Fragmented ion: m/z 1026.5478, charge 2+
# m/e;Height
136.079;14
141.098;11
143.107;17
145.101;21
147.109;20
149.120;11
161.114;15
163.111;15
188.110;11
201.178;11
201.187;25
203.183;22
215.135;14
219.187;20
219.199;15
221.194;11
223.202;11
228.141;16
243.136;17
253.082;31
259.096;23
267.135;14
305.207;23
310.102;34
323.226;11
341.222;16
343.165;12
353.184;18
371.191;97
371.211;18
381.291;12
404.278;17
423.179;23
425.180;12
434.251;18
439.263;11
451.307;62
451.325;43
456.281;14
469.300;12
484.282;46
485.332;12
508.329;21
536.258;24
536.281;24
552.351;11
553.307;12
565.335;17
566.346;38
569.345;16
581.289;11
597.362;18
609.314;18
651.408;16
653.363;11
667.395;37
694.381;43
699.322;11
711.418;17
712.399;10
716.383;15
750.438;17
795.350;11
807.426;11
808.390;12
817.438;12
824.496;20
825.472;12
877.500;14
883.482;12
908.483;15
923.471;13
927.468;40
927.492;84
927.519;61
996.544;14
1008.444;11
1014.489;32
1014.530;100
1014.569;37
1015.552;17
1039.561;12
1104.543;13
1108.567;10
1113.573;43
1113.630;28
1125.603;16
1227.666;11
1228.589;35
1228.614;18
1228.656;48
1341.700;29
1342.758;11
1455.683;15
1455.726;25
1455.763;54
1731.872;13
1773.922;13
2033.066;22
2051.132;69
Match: LEQLLNLDVSPYTDK[iTRAQ8plex] (99%)
Formula: C85[13C]7H150N21[15N]O30; Monoisotopic mass: 2051.1093 Da; Mass error: -13.8 ppm; Cleavages seen: 12 of 14; Measured neutral mass: 2051.081 Da; Residues whose order the peaks leave open: L1-E2, P11-Y12
Annotation: 1014.530 -> y6, 371.191 -> b3, 927.519 -> y5, 1455.763 -> y10, 1228.656 -> y8, 484.282 -> b4, 451.325 -> y1, 694.381 -> b6-NH3, 566.346 -> y2, 667.395 -> y3, 1341.700 -> y9, 1113.630 -> y7, 824.496 -> b7, 597.362 -> b5, 353.184 -> b3-H2O, 243.136 -> b2, 711.418 -> b6, 341.222 -> internal-LLN, 1125.603 -> b10, 996.544 -> y6-H2O, 136.079 -> Imm-Y, 215.135 -> a2, 456.281 -> a4, 343.165 -> internal-NLD, 1108.567 -> b10-NH3

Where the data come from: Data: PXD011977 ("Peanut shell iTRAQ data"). Sample source (organism): Arachis hypogaea. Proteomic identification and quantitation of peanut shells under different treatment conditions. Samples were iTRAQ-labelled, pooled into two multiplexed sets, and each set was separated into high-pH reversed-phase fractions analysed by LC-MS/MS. Conditions of this sample: run type: fraction series; material: shell; extract: high-pH reversed-phase peptide fraction; itraq channels: mixed treatment conditions. The protease used was trypsin. The instrument in this experiment was TripleTOF 5600.